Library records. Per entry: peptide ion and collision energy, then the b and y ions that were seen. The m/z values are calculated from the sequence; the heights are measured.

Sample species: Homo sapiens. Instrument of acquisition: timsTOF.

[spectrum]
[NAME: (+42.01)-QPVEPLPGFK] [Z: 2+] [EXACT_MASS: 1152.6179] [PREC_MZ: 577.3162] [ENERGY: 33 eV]
ProductMz | INTENSITY | ion
--- | --- | ---
294.181 | 0.18 | y2+
351.203 | 0.29 | y3+
448.255 | 0.20 | y4+
658.392 | 0.16 | y6+
860.451 | 1.00 | b8+

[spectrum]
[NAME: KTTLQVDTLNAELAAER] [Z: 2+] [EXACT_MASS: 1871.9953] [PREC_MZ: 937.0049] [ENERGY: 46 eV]
ProductMz | INTENSITY | ion
--- | --- | ---
304.162 | 0.42 | y2+
331.198 | 0.77 | b3+
444.282 | 1.00 | b4+
559.320 | 0.58 | y5+
572.340 | 0.77 | b5+
671.409 | 0.92 | b6+
688.362 | 0.66 | y6+
759.400 | 0.48 | y7+
786.436 | 0.31 | b7+
873.442 | 0.40 | y8+
887.483 | 0.42 | b8+
986.527 | 0.34 | y9+
1000.567 | 0.25 | b9+
1087.574 | 0.34 | y10+
1185.647 | 0.30 | b11+
1202.601 | 0.57 | y11+
1301.670 | 0.19 | y12+
1429.728 | 0.42 | y13+

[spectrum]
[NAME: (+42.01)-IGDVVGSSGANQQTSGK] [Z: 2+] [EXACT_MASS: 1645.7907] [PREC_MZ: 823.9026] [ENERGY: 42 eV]
ProductMz | INTENSITY | ion
--- | --- | ---
392.214 | 1.00 | y4+
520.273 | 0.36 | y5+
648.331 | 0.74 | y6+
757.373 | 0.10 | b8+
762.374 | 0.98 | y7+
833.411 | 0.42 | y8+
890.433 | 0.52 | y9+
977.465 | 0.22 | y10+
1064.497 | 0.83 | y11+
1121.518 | 0.42 | y12+
1220.587 | 0.39 | y13+
1491.703 | 0.19 | y16+

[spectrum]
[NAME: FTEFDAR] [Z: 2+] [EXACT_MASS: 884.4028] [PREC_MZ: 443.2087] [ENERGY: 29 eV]
ProductMz | INTENSITY | ion
--- | --- | ---
246.156 | 0.13 | y2+
361.183 | 0.29 | y3+
508.251 | 0.87 | y4+
637.294 | 0.48 | y5+
738.342 | 1.00 | y6+